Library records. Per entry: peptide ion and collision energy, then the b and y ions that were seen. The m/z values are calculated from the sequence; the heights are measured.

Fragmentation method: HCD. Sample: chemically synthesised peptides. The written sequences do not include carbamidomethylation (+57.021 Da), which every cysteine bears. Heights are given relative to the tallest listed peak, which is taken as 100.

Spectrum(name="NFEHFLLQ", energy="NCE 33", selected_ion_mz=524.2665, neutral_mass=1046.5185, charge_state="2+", msms={147.076: (100, "y1"), 260.160: (23, "y2"), 262.119: (4, "b2"), 338.148: (4, "b5 2+"), 391.161: (4, "b3"), 528.220: (31, "b4"), 675.289: (55, "b5"), 788.373: (52, "b6"), 901.457: (14, "b7")})

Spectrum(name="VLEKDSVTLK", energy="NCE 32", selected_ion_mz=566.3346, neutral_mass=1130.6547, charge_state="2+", msms={147.113: (47, "y1"), 213.160: (50, "b2"), 260.197: (20, "y2"), 342.202: (7, "b3"), 361.245: (18, "y3"), 395.737: (17, "y7 2+"), 436.740: (3, "b8 2+"), 460.258: (20, "y8 2+"), 516.800: (77, "y9 2+"), 547.345: (17, "y5"), 585.324: (9, "b5"), 662.372: (46, "y6"), 672.356: (8, "b6"), 771.425: (6, "b7"), 790.467: (54, "y7"), 872.472: (9, "b8"), 919.509: (100, "y8"), 985.556: (4, "b9"), 1032.594: (12, "y9")})

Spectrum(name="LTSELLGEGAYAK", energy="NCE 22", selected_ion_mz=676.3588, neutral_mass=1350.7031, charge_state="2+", msms={147.113: (5, "y1"), 215.139: (27, "b2"), 218.150: (7, "y2"), 302.171: (2, "b3"), 381.213: (8, "y3"), 431.214: (18, "b4"), 452.250: (3, "y4"), 461.256: (2, "y9 2+"), 509.272: (15, "y5"), 544.298: (27, "b5"), 569.293: (9, "y11 2+"), 619.817: (4, "y12 2+"), 638.314: (11, "y6"), 657.382: (24, "b6"), 695.336: (100, "y7"), 714.403: (3, "b7"), 808.420: (51, "y8"), 843.446: (4, "b8"), 900.467: (2, "b9"), 921.504: (22, "y9"), 971.504: (3, "b10"), 1050.547: (7, "y10"), 1134.568: (2, "b11"), 1137.579: (38, "y11"), 1205.605: (2, "b12"), 1238.626: (5, "y12")})

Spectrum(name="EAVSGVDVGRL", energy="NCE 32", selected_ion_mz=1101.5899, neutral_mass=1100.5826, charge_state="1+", msms={201.087: (4, "b2"), 300.155: (3, "b3"), 345.224: (7, "y3"), 444.209: (7, "b5"), 444.293: (100, "y4"), 559.320: (6, "y5"), 658.304: (12, "b7"), 757.373: (4, "b8"), 802.442: (4, "y8"), 970.495: (26, "b10"), 972.547: (16, "y10")})

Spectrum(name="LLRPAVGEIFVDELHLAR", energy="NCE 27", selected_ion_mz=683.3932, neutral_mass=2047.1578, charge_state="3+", msms={175.119: (10, "y1"), 227.175: (4, "b2"), 246.156: (17, "y2"), 248.653: (12, "y4 2+"), 305.195: (8, "y5 2+"), 354.232: (2, "b7 2+"), 359.240: (21, "y3"), 369.716: (10, "y6 2+"), 383.277: (10, "b3"), 418.753: (31, "b8 2+"), 427.230: (17, "y7 2+"), 475.295: (29, "b9 2+"), 476.764: (27, "y8 2+"), 496.299: (52, "y4"), 548.829: (29, "b10 2+"), 550.298: (42, "y9 2+"), 598.364: (12, "b11 2+"), 606.840: (12, "y10 2+"), 609.383: (21, "y5"), 650.435: (8, "b6"), 655.877: (8, "b12 2+"), 671.362: (2, "y11 2+"), 699.872: (2, "y12 2+"), 707.456: (8, "b7"), 720.398: (15, "b13 2+"), 738.426: (23, "y6"), 776.940: (4, "b14 2+"), 833.452: (8, "y15 2+"), 836.499: (92, "b8"), 845.470: (19, "b15 2+"), 853.453: (100, "y7"), 902.012: (8, "b16 2+"), 911.502: (2, "y16 2+"), 937.530: (10, "b17 2+"), 949.583: (77, "b9"), 952.521: (56, "y8"), 1096.651: (38, "b10"), 1099.589: (48, "y9"), 1195.720: (6, "b11"), 1212.674: (4, "y10"), 1310.747: (6, "b12"), 1439.789: (6, "b13"), 1552.873: (6, "b14")})

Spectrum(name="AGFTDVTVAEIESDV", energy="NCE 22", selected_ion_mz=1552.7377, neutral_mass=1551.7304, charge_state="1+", msms={762.352: (19, "y7"), 791.393: (53, "b8"), 862.430: (41, "b9"), 991.473: (88, "b10"), 1104.557: (100, "b11"), 1233.600: (52, "b12"), 1320.632: (30, "b13"), 1435.659: (59, "b14")})

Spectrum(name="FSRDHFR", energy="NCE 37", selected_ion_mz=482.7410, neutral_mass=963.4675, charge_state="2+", msms={175.119: (100, "y1"), 235.108: (6, "b2"), 287.640: (5, "y4 2+"), 322.151: (7, "b5 2+"), 322.187: (14, "y2"), 391.209: (16, "b3"), 409.207: (18, "y6 2+"), 459.246: (98, "y3"), 506.236: (60, "b4"), 574.273: (31, "y4"), 643.295: (46, "b5"), 790.363: (17, "b6")})